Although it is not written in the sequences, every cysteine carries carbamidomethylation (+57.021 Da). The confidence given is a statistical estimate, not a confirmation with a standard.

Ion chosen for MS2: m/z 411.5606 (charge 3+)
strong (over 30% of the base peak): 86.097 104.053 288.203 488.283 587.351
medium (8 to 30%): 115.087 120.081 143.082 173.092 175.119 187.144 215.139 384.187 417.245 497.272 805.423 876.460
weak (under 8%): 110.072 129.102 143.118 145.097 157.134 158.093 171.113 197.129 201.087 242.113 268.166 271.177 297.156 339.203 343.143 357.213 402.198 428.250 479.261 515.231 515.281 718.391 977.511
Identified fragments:
175.12: y1
288.20: y2
417.25: y3
488.28: y4
587.35: y5
718.39: y6
805.42: y7
876.46: y8
977.51: y9
143.08: b2
357.21: b4
428.25: b5
515.28: b6
158.09: y1-NH3
271.18: y2-NH3
339.20: b4-H2O
497.27: b6-H2O
115.09: a2
143.12: internal-VA-CO
145.10: internal-TA-CO
171.11: internal-VA
173.09: internal-TA
187.14: internal-IT-CO
197.13: internal-IT-H2O
201.09: internal-AE
215.14: internal-IT
86.10: imm. L/I
104.05: imm. M
Possible sequences:
- AAITASMVAELR [near certain]
Modified residues: none
Formula: C52H93N15O17S
Matched intensity: 86%
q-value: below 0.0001
Protein match: Elongation factor Ts (tsf, Q0KA17)
Organism: Cupriavidus necator
Residues whose order the peaks leave open: none

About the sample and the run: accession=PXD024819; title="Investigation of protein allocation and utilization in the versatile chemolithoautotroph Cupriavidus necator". Organism: Cupriavidus necator H16. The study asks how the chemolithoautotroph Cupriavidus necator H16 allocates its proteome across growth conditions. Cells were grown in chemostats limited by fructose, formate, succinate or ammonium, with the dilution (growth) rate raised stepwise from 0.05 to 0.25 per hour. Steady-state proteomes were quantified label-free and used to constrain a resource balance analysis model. Experimental condition: strain: H16 (DSM 428); genome: GCA_000009285.2; material: whole cells; setting: chemostat steady state; medium: minimal medium, ammonium limitation (fructose carbon source); dilution rate: 0.25 per hour. Enzyme used for proteolysis: trypsin. Note that the data were acquired on Q Exactive HF with HCD fragmentation.